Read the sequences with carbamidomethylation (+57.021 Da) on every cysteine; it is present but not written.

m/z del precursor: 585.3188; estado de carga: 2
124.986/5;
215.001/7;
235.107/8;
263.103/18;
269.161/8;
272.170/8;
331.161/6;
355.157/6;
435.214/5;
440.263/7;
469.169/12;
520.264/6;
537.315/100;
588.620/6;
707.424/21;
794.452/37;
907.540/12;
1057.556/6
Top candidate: FDLSGIPPAPR [99%]
Modified residues: none | Molecular formula: C54H84N14O15 | Calculated monoisotopic mass: 1168.6241 Da | Precursor mass error: -0.9 ppm | Backbone bonds with an ion: 6 of 10 | Protein's organism: Ramazzottius varieornatus | Residues whose order the peaks leave open: F1-D2, G5-I6, P8-A9, P10-R11
Peak assignments:
235.107 → a2
263.103 → b2
269.161 → y5^2
272.170 → y2
440.263 → y4
537.315 → y5
707.424 → y7
794.452 → y8
907.540 → y9

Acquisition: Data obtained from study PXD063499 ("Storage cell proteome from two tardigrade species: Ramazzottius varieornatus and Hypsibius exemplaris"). Species in the dataset: Ramazzottius varieornatus and Hypsibius exemplaris. Recorded for this sample: material: storage cells; treatment: starved 48 h. Peptides were generated by digestion with trypsin. Mass spectrometer: Orbitrap Exploris 480. Fragmentation method: HCD.